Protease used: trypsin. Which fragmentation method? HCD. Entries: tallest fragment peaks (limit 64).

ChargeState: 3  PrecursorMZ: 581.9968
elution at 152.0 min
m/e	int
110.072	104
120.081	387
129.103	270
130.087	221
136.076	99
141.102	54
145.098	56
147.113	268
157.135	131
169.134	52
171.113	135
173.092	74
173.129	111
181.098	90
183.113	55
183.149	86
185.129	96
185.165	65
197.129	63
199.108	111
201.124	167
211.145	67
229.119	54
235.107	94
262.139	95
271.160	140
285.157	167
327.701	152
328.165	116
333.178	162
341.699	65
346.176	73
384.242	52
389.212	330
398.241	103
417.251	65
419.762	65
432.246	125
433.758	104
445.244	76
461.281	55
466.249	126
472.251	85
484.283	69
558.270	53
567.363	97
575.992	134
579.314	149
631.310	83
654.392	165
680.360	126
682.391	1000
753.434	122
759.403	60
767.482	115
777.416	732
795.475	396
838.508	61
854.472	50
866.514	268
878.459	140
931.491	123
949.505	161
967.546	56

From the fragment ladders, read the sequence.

At charge 3+, a precursor m/z of 581.9968 gives a neutral mass of 1742.969 Da.

Take water plus a proton (19.018) as the start and read the y series from the C-terminus:
y1 147.113: +128.095 = K
y2 262.139: +115.026 = D
y3 333.178: +71.039 = A
y4 432.246: +99.068 = V
y5 579.314: +147.068 = F
y6 680.360: +101.046 = T
y7 777.416: +97.056 = P
y8 878.459: +101.043 = T
y9 949.505: +71.046 = A
Taking the last y ion from MH+ leaves 794.47 = a gap of unknown composition

b ions, from the N-terminus, starting at a proton (1.007):
b2 229.119: +228.112 = a gap that fits D + L/I, or E + V, or M + P (order open)
b4 472.251: +243.132 = a gap that fits D + K, or R + S (order open)
b6 682.391: +210.140 = a gap that fits L/I + P (order open)
b7 795.475: +113.084 = L/I
b8 866.514: +71.039 = A

So far the sequence reads {228.112}{243.132}{210.140}LATPTFVADK, with masses in place of the unread parts. L is written for L/I.

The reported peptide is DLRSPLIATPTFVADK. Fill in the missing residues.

228.112: DL, 228.111 by calculation
243.132: RS, 243.133 by calculation
210.140: PL, 210.137 by calculation
Peptide mass: 1742.957 Da (calculated).

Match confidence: high
Annotation: 147.113: y1+ | 262.139: y2+ | 333.178: y3+ | 432.246: y4+ | 579.314: y5+ | 680.360: y6+ | 777.416: y7+ | 389.212: y7++ | 878.459: y8+ | 949.505: y9+ | 229.119: b2+ | 472.251: b4+ | 285.157: b5++ | 682.391: b6+ | 341.699: b6++ | 795.475: b7+ | 398.241: b7++ | 866.514: b8+ | 433.758: b8++ | 484.283: b9++ | 129.103: y1-H2O+ | 130.087: y1-NH3+ | 759.403: y7-H2O+ | 931.491: y9-H2O+ | 466.249: y9-H2O++ | 201.124: a2+ | 654.392: a6+ | 767.482: a7+ | 575.992: precursor-H2O+++ | 145.098: internal AT-CO | 157.135: internal IA-CO | 171.113: internal VA | 173.092: internal AT | 181.098: internal TP-H2O | 183.149: internal PL-CO | 185.129: internal IA | 199.108: internal TP | 211.145: internal PL | 328.165: internal PTF-H2O | 346.176: internal PTF | 445.244: internal PTFV | 631.310: internal PTFVAD | 120.081: Imm-F